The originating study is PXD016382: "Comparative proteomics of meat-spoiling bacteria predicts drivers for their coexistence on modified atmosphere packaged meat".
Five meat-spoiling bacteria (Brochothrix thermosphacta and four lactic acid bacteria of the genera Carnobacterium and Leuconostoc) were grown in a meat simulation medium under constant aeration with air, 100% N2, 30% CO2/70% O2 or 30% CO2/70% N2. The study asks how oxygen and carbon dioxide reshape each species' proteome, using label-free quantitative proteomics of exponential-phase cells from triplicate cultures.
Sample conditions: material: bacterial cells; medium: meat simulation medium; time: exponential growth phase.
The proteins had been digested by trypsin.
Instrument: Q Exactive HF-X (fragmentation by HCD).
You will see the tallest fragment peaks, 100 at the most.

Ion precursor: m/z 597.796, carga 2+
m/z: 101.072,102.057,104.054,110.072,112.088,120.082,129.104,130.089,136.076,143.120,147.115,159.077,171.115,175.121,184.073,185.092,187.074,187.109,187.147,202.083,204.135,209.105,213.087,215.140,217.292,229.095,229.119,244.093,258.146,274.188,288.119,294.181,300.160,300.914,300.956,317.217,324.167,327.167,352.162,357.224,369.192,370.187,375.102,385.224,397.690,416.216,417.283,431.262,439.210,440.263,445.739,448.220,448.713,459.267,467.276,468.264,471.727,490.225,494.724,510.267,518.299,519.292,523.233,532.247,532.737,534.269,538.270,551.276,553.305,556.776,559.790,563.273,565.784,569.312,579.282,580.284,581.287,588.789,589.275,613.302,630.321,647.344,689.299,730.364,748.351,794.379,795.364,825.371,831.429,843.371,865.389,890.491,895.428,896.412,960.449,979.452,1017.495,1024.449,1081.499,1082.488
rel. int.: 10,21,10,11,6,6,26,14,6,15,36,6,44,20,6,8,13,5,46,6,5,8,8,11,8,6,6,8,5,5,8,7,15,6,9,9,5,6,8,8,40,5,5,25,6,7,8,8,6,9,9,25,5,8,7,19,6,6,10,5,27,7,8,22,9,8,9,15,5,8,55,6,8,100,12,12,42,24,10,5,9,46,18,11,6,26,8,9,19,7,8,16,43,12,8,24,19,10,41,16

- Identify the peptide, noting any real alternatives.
    LGETM[+15.9949]ESNGLK, 99%

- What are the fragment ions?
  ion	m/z
imm. E	102.057
imm. M	104.054
y1-18	129.104
y1-17	130.089
a2	143.120
y1	147.115
b2	171.115
b3	300.160
y3	317.217
y6^2+	324.167
y7^2+	397.690
y8-64^2+	416.216
y4	431.262
y8-18^2+	439.210
y8^2+	448.220
y5	518.299
y10-18^2+	532.247
y10-17^2+	532.737
prec-18^2+	588.789
prec-17^2+	589.275
y6-17	630.321
y6	647.344
y7	794.379
y8-64	831.429
y8	895.428
y10-64	1017.495
y9	1024.449
y10	1081.499

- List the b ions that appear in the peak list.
  b2 and b3.

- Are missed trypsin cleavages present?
  No, none.

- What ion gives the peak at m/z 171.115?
  The ion b2 accounts for m/z 171.115: the first 2 residues (LG), charge 1+.

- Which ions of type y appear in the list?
  y1, y3, y4, y5, y6, y7, y8, y9 and y10.